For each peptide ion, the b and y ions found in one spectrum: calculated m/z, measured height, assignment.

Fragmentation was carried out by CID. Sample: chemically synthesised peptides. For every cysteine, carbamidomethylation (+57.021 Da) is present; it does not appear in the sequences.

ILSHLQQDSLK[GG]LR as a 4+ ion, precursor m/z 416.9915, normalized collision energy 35
175.119 4 y1
227.175 7 b2
244.157 1 y5+++
265.674 6 y3++
288.203 18 y2
322.216 3 y4++
346.708 1 b6++
365.732 11 y5++
405.567 3 y9+++
451.266 3 b4
459.921 9 b11+++
468.251 7 b8++
480.264 100 y11+++
497.616 3 b12+++
511.767 15 b9++
517.958 79 y12+++
530.341 19 y3
551.304 1 y8++
568.309 5 b10++
607.846 2 y9++
643.425 3 y4
689.378 1 b11++
692.409 1 b6
730.457 1 y5

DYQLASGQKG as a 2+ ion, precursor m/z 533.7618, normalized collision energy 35
204.134 18 y2
238.627 1 y5++
274.145 2 y6++
279.098 20 b2
330.687 1 y7++
332.193 3 y3
389.214 39 y4
394.717 31 y8++
407.156 38 b3
476.246 100 y5
496.246 72 b9++
520.240 50 b4
547.283 49 y6
591.277 62 b5
660.367 58 y7
678.309 33 b6
735.331 7 b7
788.426 37 y8
863.389 47 b8

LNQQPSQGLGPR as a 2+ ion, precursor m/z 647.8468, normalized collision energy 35
228.134 3 b2
272.172 2 y2
329.193 13 y3
356.193 8 b3
406.225 5 y8++
442.277 2 y4
484.251 25 b4
499.299 10 y5
534.283 19 y10++
591.305 5 y11++
627.357 2 y6
714.389 3 y7
796.395 4 b7
811.442 100 y8
939.501 17 y9
966.500 7 b9
1023.522 2 b10
1067.559 3 y10

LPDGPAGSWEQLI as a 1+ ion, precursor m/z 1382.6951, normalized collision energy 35
502.287 3 y4
551.282 7 b6
695.336 8 b8
832.420 4 y7
881.415 12 b9
1000.510 12 y9
1010.458 34 b10
1057.531 45 y10
1138.516 42 b11
1172.558 13 y11
1251.600 100 b12
1269.611 38 y12

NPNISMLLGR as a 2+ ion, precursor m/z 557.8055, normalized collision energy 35
175.119 2 y1
212.103 9 b2
232.140 10 y2
326.146 6 b3
345.224 12 y3
395.236 2 y7++
439.230 24 b4
452.258 5 y8++
458.309 14 y4
500.784 72 y9++
526.262 5 b5
589.349 14 y5
657.302 62 b6
676.381 100 y6
770.387 5 b7
789.465 29 y7
883.471 7 b8
903.508 13 y8
940.492 2 b9

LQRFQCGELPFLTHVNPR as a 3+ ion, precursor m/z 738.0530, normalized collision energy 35
242.150 1 b2
243.145 1 y4++
272.172 8 y2
311.675 7 y5++
362.198 9 y6++
386.215 17 y3
398.251 6 b3
418.741 8 y7++
445.719 2 b7++
485.283 35 y4
492.275 6 y8++
510.240 19 b8++
540.801 100 y9++
545.319 3 b4
566.782 17 b9++
597.343 30 y10++
615.308 11 b10++
622.342 44 y5
673.378 10 b5
688.843 19 b11++
690.375 6 y12++
723.390 64 y6
745.385 2 b12++
770.390 3 y13++
795.909 4 b13++
833.409 4 b6
834.420 2 y14++
836.474 25 y7
864.438 23 b14++
890.430 3 b7
907.954 5 y15++
913.972 27 b15++
970.994 22 b16++
983.542 17 y8
986.005 7 y16++
1019.473 43 b8
1050.034 1 y17++
1080.595 69 y9
1132.557 70 b9
1193.679 3 y10
1376.678 4 b11
1489.762 4 b12
1590.810 2 b13

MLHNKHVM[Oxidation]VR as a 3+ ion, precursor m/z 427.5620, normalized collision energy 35
175.119 5 y1
245.132 9 b2
260.649 3 y4++
274.187 2 y2
312.668 8 b5++
329.179 20 y5++
381.197 8 b6++
382.191 10 b3
393.226 4 y6++
421.223 61 y3
450.248 16 y7++
496.234 4 b4
504.249 1 b8++
518.777 100 y8++
520.291 27 y4
553.784 4 b9++
575.319 34 y9++
624.329 7 b5
657.350 9 y5
785.445 2 y6

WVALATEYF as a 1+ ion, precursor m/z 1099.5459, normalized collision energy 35
357.192 4 b3
458.192 1 y3
470.276 4 b4
541.313 13 b5
559.240 3 y4
630.277 5 y5
642.361 7 b6
743.361 21 y6
771.404 60 b7
814.398 16 y7
934.467 100 b8

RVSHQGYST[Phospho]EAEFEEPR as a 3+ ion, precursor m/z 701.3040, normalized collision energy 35
201.111 3 y3++
240.638 6 b4++
256.177 8 b2
272.172 64 y2
304.667 15 b5++
333.178 35 b6++
339.166 5 y5++
343.209 5 b3
401.214 80 y3
403.688 28 y6++
414.709 97 b7++
439.206 1 y7++
458.225 29 b8++
480.268 35 b4
503.727 44 y8++
530.257 43 y4
548.732 5 b9++
594.234 9 y9++
608.326 46 b5
613.253 23 b10++
637.750 30 y10++
648.772 39 b11++
665.348 20 b6
677.325 76 y5
713.293 24 b12++
719.282 2 y11++
747.793 2 y12++
786.828 29 b13++
806.368 66 y6
811.822 5 y13++
828.411 21 b7
851.349 58 b14++
877.405 45 y7
880.352 9 y14++
915.870 100 b15++
923.868 3 y15++
964.397 4 b16++
973.402 10 y16++
1006.448 20 y8
1187.462 1 y9
1225.500 1 b10
1274.494 8 y10
1425.579 1 b12
1494.578 4 y12

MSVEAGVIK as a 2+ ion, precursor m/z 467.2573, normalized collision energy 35
147.113 3 y1
219.080 31 b2
260.197 5 y2
318.148 5 b3
358.221 15 y7++
359.265 2 y3
401.737 2 y8++
416.287 12 y4
447.191 8 b4
487.324 22 y5
518.228 2 b5
616.366 56 y6
674.318 3 b7
715.435 100 y7
787.402 4 b8
802.467 74 y8

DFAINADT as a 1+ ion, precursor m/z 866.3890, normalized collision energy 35
263.103 2 b2
334.140 14 b3
420.173 12 y4
447.224 18 b4
533.257 13 y5
561.267 17 b5
604.294 17 y6
632.304 85 b6
747.331 100 b7
751.362 2 y7